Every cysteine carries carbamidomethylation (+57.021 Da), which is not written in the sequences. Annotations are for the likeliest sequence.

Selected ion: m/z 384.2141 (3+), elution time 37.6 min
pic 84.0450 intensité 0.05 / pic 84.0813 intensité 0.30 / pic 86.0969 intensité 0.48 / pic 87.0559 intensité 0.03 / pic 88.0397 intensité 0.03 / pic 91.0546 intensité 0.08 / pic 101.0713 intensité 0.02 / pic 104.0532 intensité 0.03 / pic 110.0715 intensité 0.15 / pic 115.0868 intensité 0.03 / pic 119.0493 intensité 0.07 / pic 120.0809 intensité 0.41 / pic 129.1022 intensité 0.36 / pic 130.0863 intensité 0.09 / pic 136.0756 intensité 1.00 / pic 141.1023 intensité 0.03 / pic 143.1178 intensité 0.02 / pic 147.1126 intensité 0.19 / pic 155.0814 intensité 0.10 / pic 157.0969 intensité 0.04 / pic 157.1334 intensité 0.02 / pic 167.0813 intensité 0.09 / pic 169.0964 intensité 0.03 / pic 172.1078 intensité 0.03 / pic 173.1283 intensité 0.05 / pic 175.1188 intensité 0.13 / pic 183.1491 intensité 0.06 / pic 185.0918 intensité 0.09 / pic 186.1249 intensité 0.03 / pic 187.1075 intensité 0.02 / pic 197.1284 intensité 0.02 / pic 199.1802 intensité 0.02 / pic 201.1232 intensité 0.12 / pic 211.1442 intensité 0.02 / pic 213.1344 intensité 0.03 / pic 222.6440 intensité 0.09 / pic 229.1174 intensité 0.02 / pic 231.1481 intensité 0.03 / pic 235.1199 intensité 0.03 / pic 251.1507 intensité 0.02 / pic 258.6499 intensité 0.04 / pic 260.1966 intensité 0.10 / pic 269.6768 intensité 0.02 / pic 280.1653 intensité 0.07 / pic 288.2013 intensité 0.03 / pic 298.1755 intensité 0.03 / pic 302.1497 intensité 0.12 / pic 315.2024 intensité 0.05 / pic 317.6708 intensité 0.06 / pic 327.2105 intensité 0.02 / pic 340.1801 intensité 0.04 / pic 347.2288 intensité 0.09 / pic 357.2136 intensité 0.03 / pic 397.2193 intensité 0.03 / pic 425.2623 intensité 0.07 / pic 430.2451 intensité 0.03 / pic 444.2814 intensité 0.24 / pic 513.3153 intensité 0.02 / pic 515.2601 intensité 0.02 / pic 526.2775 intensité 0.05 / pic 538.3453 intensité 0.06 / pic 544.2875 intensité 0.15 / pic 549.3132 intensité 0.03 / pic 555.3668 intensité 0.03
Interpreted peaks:
147.1126	y1
260.1966	y2
347.2288	y3
444.2814	y4
222.6440	y4^2+
397.2193	b5
544.2875	b6
129.1022	y1-18
130.0863	y1-17
526.2775	b6-18
87.0559	a2
155.0814	PG internal
157.0969	PS-28 internal
167.0813	PS-18 internal
173.1283	SL-28 internal
185.0918	PS internal
186.1249	GK internal
201.1232	SL internal
280.1653	PSL-18 internal
298.1755	PSL internal
302.1497	PGF internal
430.2451	KPGF internal
84.0813	imm. K-17
86.0969	imm. L/I
120.0809	imm. F
136.0756	imm. Y
What it could be: {"GGKPGFYPSLK": "near certain, 99%"}
Mods: none
Chemical formula: C55H83N13O14
Bond coverage: 6 of 10
Neutral mass: 1149.620 Da

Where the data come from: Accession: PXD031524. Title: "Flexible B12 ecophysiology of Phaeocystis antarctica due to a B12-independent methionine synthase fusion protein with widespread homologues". Organism: Phaeocystis antarctica. Protein digestion was performed with trypsin. The data come from Q Exactive.